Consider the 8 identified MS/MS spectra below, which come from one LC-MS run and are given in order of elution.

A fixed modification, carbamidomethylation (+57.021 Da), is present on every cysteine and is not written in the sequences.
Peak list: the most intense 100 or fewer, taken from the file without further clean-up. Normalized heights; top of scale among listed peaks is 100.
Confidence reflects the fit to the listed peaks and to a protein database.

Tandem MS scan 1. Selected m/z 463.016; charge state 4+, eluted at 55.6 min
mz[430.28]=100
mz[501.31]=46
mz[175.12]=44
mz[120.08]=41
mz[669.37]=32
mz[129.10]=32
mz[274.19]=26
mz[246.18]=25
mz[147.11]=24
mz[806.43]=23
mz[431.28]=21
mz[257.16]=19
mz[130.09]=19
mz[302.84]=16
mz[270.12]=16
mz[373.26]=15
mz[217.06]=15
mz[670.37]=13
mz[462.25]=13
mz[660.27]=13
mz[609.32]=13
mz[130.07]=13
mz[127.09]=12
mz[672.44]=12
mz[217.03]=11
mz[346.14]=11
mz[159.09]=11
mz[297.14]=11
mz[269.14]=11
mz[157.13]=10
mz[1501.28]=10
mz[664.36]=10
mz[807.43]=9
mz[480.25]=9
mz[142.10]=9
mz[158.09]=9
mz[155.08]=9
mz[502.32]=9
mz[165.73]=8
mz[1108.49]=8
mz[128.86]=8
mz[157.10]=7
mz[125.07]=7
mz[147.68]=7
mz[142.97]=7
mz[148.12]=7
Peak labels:
175.12: y1
274.19: y2
373.26: y3
430.28: y4
501.31: y5
669.37: b6
806.43: b7
158.09: y1-NH3
257.16: y2-NH3
129.10: internal GV-CO
157.10: internal GV
431.28: y4 M+1
502.32: y5 M+1
670.37: b6 M+1
807.43: b7 M+1
Best match: RPNISTHLLGSTAAGVVR - 0.90
Calculated monoisotopic mass: 1848.0330 Da

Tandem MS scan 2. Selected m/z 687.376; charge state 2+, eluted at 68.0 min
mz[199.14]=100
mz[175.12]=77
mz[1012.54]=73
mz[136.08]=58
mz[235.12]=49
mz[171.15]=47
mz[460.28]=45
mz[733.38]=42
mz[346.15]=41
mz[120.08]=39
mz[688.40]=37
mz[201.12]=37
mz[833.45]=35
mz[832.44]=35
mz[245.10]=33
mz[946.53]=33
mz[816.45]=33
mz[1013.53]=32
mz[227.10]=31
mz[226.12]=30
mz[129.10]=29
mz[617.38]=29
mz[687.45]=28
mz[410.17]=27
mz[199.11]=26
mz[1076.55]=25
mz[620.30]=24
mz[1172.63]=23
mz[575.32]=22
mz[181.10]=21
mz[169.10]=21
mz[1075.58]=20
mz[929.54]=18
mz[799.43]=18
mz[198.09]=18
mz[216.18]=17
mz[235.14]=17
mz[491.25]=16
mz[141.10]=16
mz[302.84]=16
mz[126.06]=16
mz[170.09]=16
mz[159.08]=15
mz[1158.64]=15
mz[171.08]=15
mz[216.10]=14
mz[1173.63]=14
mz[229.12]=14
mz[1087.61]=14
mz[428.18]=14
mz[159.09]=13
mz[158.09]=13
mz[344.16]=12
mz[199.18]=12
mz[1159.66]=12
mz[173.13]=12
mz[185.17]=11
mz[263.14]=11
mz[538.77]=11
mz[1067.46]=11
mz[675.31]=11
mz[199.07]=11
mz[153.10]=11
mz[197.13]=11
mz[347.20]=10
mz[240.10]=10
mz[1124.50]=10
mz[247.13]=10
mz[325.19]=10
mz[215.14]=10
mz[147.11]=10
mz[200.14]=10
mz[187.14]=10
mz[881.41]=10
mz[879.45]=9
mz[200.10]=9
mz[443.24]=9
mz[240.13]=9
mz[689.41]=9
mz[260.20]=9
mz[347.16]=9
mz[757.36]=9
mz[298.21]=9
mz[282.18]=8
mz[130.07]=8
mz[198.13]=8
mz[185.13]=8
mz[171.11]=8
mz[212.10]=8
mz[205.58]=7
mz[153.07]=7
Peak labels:
175.12: y1
347.20: y3
460.28: y4
575.32: y5
816.45: y7
929.54: y8
1087.61: y10
1158.64: y11
216.10: b2
344.16: b4
799.43: b8
158.09: y1-NH3
198.09: b2-H2O
199.07: b2-NH3
428.18: b5-NH3
Best match: QSAGTLQLDITAR - 0.99
Calculated monoisotopic mass: 1372.7310 Da

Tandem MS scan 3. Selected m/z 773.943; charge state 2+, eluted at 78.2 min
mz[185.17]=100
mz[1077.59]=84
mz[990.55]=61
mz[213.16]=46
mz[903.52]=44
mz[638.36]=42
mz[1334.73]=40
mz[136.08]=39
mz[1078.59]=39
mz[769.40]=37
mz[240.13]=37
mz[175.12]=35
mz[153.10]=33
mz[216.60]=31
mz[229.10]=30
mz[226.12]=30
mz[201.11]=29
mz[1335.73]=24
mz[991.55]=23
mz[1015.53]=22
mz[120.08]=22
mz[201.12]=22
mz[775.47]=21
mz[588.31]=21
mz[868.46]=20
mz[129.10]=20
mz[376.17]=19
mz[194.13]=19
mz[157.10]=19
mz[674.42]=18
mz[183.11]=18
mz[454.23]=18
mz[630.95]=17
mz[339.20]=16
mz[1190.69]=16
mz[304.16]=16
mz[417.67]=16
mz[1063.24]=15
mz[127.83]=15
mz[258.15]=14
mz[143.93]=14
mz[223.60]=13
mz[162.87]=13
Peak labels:
175.12: y1
674.42: y6
903.52: y9
990.55: y10
1077.59: y11
1190.69: y12
1334.73: y14
213.16: b2
339.20: b4-H2O
185.17: a2
129.10: internal VG-CO
157.10: internal VG
183.11: internal SL-H2O
201.12: internal SL
240.13: internal GSL-H2O
258.15: internal GSL
991.55: y10 M+1
1335.73: y14 M+1
Best match: IVGSLSSGATVTVLSR - 0.90
Calculated monoisotopic mass: 1545.8726 Da

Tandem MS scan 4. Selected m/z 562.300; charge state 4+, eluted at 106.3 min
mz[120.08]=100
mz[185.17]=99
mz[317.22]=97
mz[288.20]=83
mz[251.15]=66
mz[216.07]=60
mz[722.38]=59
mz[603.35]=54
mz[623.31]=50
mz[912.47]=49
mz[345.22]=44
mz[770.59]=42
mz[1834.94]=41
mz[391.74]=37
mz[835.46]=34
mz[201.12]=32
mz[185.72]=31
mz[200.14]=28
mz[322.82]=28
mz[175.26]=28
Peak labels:
288.20: y2
603.35: y5
251.15: b2
623.31: b6
722.38: b7
835.46: b8
Best match: LHGVTDVILVDTAGHDSVELR - 0.90
Calculated monoisotopic mass: 2245.1703 Da

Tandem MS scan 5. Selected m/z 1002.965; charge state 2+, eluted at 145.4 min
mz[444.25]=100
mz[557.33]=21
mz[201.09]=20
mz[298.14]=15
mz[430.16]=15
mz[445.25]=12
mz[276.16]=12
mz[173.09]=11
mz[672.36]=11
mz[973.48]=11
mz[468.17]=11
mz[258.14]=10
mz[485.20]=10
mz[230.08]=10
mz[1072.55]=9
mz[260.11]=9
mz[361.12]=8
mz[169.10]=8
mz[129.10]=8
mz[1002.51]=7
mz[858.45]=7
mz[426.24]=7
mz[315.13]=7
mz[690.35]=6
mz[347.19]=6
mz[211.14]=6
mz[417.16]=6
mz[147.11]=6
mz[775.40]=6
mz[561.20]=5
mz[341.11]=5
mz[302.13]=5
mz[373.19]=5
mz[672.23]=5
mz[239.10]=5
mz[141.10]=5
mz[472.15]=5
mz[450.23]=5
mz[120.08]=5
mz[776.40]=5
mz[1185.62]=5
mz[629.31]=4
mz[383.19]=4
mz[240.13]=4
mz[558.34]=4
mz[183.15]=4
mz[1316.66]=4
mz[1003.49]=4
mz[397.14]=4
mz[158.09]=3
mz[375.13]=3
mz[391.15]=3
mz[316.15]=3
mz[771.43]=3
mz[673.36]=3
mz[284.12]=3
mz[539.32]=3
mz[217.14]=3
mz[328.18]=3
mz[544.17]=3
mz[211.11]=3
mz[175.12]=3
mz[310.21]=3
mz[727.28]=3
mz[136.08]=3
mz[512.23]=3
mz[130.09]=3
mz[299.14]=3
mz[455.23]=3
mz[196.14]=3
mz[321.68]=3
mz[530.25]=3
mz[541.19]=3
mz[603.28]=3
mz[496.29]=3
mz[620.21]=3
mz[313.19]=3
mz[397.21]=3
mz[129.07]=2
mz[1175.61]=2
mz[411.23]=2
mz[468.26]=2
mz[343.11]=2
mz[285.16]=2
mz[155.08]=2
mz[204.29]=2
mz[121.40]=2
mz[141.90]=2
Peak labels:
147.11: y1
276.16: y2
347.19: y3
444.25: y4
557.33: y5
672.36: y6
771.43: y7
858.45: y8
973.48: y9
1072.55: y10
1185.62: y11
1316.66: y12
201.09: b2
315.13: b3
430.16: b4
561.20: b5
129.10: y1-H2O
130.09: y1-NH3
258.14: y2-H2O
426.24: y4-H2O
539.32: y5-H2O
544.17: b5-NH3
672.23: b6-NH3
173.09: a2
141.10: internal PA-CO
169.10: internal PA
183.15: internal LP-CO
211.14: internal LP
230.08: internal ND
260.11: internal MQ
284.12: internal VDS-H2O
298.14: internal PAE
302.13: internal VDS
328.18: internal LVD
361.12: internal NDM
373.19: internal QML
375.13: internal DMQ
391.15: internal MQM
397.21: internal DLPA
417.16: internal DSVD
299.14: internal PAE M+1
445.25: y4 M+1
558.34: y5 M+1
673.36: y6 M+1
Best match: AENDMQMLVDSVDLPAEK - 0.99
Calculated monoisotopic mass: 2003.9180 Da

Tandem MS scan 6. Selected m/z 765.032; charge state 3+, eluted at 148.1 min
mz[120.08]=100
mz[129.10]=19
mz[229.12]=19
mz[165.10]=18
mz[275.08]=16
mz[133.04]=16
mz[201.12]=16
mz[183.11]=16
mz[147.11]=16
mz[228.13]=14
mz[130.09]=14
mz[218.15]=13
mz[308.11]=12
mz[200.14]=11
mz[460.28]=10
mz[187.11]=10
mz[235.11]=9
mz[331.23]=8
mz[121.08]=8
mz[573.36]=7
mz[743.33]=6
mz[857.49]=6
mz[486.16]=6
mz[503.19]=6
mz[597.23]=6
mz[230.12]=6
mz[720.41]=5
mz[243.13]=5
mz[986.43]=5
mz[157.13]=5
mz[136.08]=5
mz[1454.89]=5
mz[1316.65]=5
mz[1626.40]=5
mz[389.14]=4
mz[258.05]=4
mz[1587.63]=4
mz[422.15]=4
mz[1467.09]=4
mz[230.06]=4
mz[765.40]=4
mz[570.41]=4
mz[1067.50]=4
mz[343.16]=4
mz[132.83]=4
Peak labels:
147.11: y1
218.15: y2
331.23: y3
460.28: y4
573.36: y5
857.49: y7
1316.65: y11
229.12: b2
129.10: y1-H2O
130.09: y1-NH3
200.14: y2-H2O
201.12: a2
228.13: internal NL
243.13: internal IE
275.08: internal CN
308.11: internal FC
343.16: internal NLD
503.19: internal CNLD
120.08: imm F
133.04: imm C(cam)
121.08: imm F M+1
230.12: b2 M+1
Best match: LDFCNLDVNETDHFIELAK - 0.99
Calculated monoisotopic mass: 2292.0732 Da

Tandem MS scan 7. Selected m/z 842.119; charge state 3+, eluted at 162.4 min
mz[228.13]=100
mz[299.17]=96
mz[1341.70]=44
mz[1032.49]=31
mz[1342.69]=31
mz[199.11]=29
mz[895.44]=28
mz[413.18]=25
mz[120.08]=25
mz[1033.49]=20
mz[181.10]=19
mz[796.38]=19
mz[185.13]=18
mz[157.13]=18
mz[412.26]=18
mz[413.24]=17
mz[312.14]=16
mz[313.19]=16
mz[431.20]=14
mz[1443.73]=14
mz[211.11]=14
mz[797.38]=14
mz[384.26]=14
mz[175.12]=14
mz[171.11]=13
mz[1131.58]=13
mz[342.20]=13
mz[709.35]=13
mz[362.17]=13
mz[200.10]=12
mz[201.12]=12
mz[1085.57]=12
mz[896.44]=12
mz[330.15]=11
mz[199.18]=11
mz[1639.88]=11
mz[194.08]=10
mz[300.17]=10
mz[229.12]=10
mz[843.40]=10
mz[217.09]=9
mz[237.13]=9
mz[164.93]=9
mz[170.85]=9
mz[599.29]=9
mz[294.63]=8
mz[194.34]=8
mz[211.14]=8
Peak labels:
175.12: y1
709.35: y7
796.38: y8
895.44: y9
1032.49: y10
1131.58: y11
1341.70: y13
228.13: b2
299.17: b3
412.26: b4
211.11: b2-NH3
384.26: a4
157.13: internal AL-CO
171.11: internal PT-CO
181.10: internal PT-H2O
185.13: internal AL
199.11: internal PT
200.10: internal QA
237.13: internal VH
312.14: internal PTM-H2O
313.19: internal QAL
330.15: internal PTM
342.20: internal LID
413.24: internal ALID
431.20: internal PTMT
120.08: imm F
300.17: b3 M+1
797.38: y8 M+1
896.44: y9 M+1
1033.49: y10 M+1
Best match: VQALIDIPTMTPLVHVSGMFGAAR - 0.90
Calculated monoisotopic mass: 2523.3342 Da

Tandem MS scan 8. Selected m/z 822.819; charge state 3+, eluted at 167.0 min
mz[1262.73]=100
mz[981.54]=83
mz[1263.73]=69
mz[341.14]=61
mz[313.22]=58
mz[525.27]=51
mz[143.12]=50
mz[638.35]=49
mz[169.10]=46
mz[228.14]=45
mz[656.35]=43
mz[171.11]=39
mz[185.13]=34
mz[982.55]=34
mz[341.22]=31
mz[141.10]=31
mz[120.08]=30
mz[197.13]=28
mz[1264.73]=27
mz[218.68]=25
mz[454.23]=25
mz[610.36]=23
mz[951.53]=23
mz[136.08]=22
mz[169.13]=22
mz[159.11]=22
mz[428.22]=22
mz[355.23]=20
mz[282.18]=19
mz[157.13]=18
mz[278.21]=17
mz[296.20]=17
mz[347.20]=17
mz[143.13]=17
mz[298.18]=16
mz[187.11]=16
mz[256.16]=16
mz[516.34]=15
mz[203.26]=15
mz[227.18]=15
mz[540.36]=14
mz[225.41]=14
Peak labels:
347.20: y3
981.54: y9
1262.73: y12
171.11: b2
228.14: b3
341.22: b4
143.12: a2
313.22: a4
282.18: internal IPA
298.18: internal LPS
341.14: internal PDQ
428.22: internal DQLA
454.23: internal LPDQ
525.27: internal PDQLA
638.35: internal PDQLAL
1263.73: y12 M+1
1264.73: y12 M+2
Best match: AVGILPDQLALIPALPSLSHIATR - 0.90
Calculated monoisotopic mass: 2465.4370 Da

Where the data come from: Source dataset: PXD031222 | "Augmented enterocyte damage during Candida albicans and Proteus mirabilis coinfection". The study covers Candida albicans and Proteus mirabilis HI4320. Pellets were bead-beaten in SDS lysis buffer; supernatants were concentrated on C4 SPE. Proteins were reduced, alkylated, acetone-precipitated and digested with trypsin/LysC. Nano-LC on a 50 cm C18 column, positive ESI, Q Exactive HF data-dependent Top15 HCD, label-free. Conditions of this sample: strain: HI4320; medium: KBM cell culture medium; treatment: none (unconditioned medium); time: 5 h. Peptides were generated by digestion with trypsin. The data come from Q Exactive HF.